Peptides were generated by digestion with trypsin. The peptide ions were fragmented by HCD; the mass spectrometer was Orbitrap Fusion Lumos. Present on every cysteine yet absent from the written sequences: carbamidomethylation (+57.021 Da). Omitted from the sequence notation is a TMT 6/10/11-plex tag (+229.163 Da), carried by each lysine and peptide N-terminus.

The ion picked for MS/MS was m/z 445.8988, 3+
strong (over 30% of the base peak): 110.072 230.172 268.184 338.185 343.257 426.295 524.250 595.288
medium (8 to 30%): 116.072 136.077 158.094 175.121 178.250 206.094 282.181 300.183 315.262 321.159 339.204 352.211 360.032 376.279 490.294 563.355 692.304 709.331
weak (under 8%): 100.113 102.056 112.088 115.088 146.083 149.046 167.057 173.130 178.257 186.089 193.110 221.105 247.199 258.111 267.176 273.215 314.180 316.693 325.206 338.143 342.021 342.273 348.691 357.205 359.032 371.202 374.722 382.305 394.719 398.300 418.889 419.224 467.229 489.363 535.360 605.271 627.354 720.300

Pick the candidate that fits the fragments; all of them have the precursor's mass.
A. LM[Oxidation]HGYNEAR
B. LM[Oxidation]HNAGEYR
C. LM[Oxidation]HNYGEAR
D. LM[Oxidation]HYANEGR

Option B: LM[Oxidation]HNAGEYR.

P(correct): 99%
Peak annotations: 175.121: y1; 338.185: y2; 467.229: y3; 524.250: y4; 595.288: y5; 709.331: y6; 343.257: b1; 490.294: b2; 627.354: b3; 314.180: b3 2+; 371.202: b4 2+; 158.094: y1-NH3; 321.159: y2-NH3; 692.304: y6-NH3; 426.295: b2-CH4SO; 563.355: b3-CH4SO; 315.262: a1; 186.089: internal-NA; 258.111: internal-AGE; 102.056: Imm-E; 110.072: Imm-H; 112.088: Imm-R-NH3; 136.077: Imm-Y; 230.172: cleaved tag